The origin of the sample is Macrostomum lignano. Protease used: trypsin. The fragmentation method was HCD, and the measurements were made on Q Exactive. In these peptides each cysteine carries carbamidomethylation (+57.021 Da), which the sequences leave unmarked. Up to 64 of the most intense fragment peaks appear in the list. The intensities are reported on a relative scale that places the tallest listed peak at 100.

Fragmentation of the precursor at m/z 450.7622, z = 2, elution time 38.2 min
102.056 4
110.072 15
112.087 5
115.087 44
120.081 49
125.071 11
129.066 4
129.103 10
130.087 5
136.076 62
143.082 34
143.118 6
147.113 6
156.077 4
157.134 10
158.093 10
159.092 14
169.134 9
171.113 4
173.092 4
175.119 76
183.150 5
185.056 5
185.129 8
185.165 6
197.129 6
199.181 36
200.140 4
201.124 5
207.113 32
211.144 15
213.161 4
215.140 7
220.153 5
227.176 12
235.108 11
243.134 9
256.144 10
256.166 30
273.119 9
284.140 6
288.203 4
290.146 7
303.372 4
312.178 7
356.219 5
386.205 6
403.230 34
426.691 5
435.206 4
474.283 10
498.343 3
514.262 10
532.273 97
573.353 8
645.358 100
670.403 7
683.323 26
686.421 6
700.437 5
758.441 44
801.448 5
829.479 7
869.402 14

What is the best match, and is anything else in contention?
AALLELDR
Confidence: confident, 99%

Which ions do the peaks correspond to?
y1 (175.119) | y2 (290.146) | y3 (403.230) | y4 (532.273) | y5 (645.358) | y6 (758.441) | y7 (829.479) | b2 (143.082) | b3 (256.166) | y1-NH3 (158.093) | y2-NH3 (273.119) | y3-NH3 (386.205) | y4-H2O (514.262) | b2-H2O (125.071) | a2 (115.087) | int AL-CO (157.134) | int AL (185.129) | int LL-CO (199.181) | int LE-CO (215.140) | int LL (227.176) | int LE (243.134) | int LLE (356.219) | immonium E (102.056) | immonium R-NH3 (112.087)

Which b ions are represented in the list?
b2 and b3.

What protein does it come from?
40S ribosomal protein S25 (BOX15_Mlig000783g3, A0A267E3T5), residues 85 to 92 (shared; other genes: 1).